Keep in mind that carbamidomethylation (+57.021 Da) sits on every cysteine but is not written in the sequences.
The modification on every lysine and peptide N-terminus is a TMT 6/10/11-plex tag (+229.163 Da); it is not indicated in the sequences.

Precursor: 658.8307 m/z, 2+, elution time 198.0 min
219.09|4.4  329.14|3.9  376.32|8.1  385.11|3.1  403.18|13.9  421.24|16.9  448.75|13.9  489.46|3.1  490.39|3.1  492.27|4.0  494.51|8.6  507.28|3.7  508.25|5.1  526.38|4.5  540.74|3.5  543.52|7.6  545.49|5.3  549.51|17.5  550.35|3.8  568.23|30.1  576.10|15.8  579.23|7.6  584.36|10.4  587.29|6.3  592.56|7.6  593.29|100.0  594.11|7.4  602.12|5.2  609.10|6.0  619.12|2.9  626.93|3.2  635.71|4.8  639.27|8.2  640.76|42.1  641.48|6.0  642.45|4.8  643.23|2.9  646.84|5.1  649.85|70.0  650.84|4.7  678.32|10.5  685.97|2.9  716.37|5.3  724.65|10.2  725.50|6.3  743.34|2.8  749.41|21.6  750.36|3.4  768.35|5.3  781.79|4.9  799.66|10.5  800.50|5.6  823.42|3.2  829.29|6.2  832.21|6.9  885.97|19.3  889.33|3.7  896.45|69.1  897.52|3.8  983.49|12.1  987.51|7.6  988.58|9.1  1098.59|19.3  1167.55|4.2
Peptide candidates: {"YGVEAFSDSL": 0.99}
Modifications: only the fixed ones
Theoretical neutral mass: 1315.6499 Da
Mass error: -2.3 ppm
Explained intensity: 42%
Bond coverage: 6 of 9
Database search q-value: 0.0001
Stretches of unproven order: Y1-V3, S9-L10
Peak labels: 219.09 is y2, 403.18 is y4-H2O, 421.24 is y4, 549.51 is b3, 550.35 is b3 isotope, 568.23 is y5, 639.27 is y6, 649.85 is p-H2O^2+, 678.32 is b4, 749.41 is b5, 768.35 is y7, 896.45 is b6, 897.52 is b6 isotope, 983.49 is b7, 1098.59 is b8, 1167.55 is b9-H2O

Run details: The sample was taken from Rattus norvegicus. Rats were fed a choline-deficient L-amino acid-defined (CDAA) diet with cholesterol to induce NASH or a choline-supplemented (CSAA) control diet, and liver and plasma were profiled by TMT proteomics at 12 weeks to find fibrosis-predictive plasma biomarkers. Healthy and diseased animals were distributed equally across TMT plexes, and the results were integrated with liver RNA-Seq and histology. Recorded for this sample: strain: Han Wistar (RjHan:WI); time: 12 weeks on diet; diet: CDAA and CSAA animals mixed in one TMT plex. For digestion, trypsin was used. Tandem mass spectra were obtained on Orbitrap Fusion Lumos by means of CID fragmentation. Low-resolution MS/MS; allow 0.5 m/z on fragment masses.